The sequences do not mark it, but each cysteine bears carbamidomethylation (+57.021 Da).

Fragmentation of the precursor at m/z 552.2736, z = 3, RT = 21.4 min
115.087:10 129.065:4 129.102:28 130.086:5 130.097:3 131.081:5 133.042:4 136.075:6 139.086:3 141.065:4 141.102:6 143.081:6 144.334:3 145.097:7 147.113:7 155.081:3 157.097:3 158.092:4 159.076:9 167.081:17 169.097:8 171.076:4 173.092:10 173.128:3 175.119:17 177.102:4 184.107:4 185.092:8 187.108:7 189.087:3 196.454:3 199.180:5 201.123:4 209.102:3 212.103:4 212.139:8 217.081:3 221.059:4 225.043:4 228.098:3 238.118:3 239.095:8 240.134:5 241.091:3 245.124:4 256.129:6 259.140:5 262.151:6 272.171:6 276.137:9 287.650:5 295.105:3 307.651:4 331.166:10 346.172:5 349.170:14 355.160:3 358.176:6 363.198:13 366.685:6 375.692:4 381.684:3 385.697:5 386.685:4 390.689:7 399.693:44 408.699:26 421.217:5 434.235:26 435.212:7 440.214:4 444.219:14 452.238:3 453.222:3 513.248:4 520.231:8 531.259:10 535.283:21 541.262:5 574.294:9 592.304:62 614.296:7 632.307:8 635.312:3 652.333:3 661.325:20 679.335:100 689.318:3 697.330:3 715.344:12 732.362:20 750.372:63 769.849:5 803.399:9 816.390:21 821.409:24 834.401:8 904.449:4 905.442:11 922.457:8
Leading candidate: KM[Oxidation]PASTTTAASGTATSR
How sure: 0.99
Elemental formula: C65H115N21O27S | Calculated mass: 1653.7992 Da | Error: -0.1 ppm | Neutral mass: 1653.799 Da | Residues whose order the peaks leave open: K1-M2, P3-S5
Fragment assignments: internal AA-CO = 115.087 | internal AS-CO = 131.081 | internal AS-H2O = 141.065 | internal PA-CO = 141.102 | internal AA = 143.081 | internal TA-CO = 145.097 | internal TA-H2O = 155.081 | y1-NH3 = 158.092 | internal AS = 159.076 | internal PA = 169.097 | internal ST-H2O = 171.076 | internal TA = 173.092 | y1 = 175.119 | internal ST = 189.087 | b2-CH4SO = 212.139 | internal PAS-H2O = 238.118 | y2-NH3 = 245.124 | internal PAS = 256.129 | y5-H2O++ = 259.140 | y2 = 262.151 | b2 = 276.137 | y6-H2O++ = 287.650 | b6-H2O++ = 307.651 | y7-H2O++ = 331.166 | y3-NH3 = 346.172 | b7-H2O++ = 358.176 | y3 = 363.198 | y8-H2O++ = 366.685 | y8++ = 375.692 | b8-H2O++ = 408.699 | y4 = 434.235 | b9++ = 453.222 | b5-H2O = 513.248 | b5 = 531.259 | y5 = 535.283 | y6-H2O = 574.294 | y6 = 592.304 | b6-H2O = 614.296 | b6 = 632.307 | y7-H2O = 661.325 | y7 = 679.335 | b15++ = 697.330 | b7-H2O = 715.344 | y8-H2O = 732.362 | y8 = 750.372 | y9-H2O = 803.399 | b8-H2O = 816.390 | y9 = 821.409 | b8 = 834.401 | y10-H2O = 904.449 | b9 = 905.442 | y10 = 922.457

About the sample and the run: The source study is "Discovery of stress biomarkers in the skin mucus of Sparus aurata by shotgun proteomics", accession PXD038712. The material is from Sparus aurata. Experimental condition: material: skin mucus; treatment: hypoxia. Cleaved with trypsin. Data were collected on Q Exactive.